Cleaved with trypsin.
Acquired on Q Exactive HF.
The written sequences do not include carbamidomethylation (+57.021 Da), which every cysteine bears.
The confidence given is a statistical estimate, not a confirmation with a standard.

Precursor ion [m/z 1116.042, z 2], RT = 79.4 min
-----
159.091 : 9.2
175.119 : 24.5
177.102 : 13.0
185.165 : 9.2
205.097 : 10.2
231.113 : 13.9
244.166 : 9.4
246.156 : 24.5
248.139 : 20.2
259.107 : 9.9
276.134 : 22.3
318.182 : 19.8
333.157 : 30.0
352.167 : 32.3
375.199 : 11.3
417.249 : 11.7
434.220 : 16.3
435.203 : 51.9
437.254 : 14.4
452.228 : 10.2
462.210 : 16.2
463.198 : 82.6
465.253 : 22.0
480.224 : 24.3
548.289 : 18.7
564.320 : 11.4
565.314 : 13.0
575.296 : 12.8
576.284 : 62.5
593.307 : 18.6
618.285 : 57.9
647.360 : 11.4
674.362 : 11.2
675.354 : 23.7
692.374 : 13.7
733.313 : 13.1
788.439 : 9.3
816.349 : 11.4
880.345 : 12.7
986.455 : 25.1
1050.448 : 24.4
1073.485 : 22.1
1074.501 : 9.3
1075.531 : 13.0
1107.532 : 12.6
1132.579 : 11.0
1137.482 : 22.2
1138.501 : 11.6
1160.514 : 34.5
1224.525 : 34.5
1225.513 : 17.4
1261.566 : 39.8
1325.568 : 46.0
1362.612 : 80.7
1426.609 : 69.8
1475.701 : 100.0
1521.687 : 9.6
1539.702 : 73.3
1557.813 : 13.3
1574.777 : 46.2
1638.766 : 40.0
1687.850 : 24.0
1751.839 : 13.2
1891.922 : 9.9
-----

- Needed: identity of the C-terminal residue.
  R, arginine.

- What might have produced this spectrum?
  1. QFGFLVLTTSSGIM(ox)DNEEAR (very likely)

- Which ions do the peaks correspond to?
  1475.701,y(14)-CH4SO+
463.198,b(4)-NH3+
1362.612,y(13)-CH4SO+
1539.702,y(14)+
1426.609,y(13)+
576.284,b(5)-NH3+
618.285,y(5)+
1574.777,y(15)-CH4SO+
1325.568,y(12)+
1638.766,y(15)+
1261.566,y(12)-CH4SO+
1160.514,y(11)-CH4SO+
1224.525,y(11)+
352.167,int. FGF
333.157,b(3)+
986.455,y(9)-CH4SO+
246.156,y(2)+
175.119,y(1)+
1050.448,y(9)+
480.224,b(4)+
1687.850,y(16)-CH4SO+
675.354,b(6)-NH3+
276.134,b(2)+
1137.482,y(10)+
1073.485,y(10)-CH4SO+
465.253,int. FGFL
248.139,a(2)+
318.182,int. GFL
593.307,b(5)+
462.210,b(4)-H2O+
692.374,b(6)+
1751.839,y(16)+
733.313,y(6)+
177.102,int. FG-CO
565.314,a(5)+
575.296,b(5)-H2O+
880.345,y(7)+
1107.532,p-NH3++
417.249,int. GFLV
816.349,y(7)-CH4SO+
375.199,y(3)+
674.362,b(6)-H2O+
205.097,int. FG
452.228,a(4)+
259.107,b(2)-NH3+
1521.687,y(14)-H2O+
788.439,b(7)-NH3+

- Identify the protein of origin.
  40S ribosomal protein S15a (DPMN_024297, A0A9D4LNM8), residues 98 to 117.

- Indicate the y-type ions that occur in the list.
  y1, y2, y3, y5, y6, y7, y9, y10, y11, y12, y13, y14, y15 and y16.

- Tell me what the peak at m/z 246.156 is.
  The signal at m/z 246.156 corresponds to y(2)+, namely the last 2 residues (AR), charge 1+.

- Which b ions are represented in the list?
  b2, b3, b4, b5 and b6.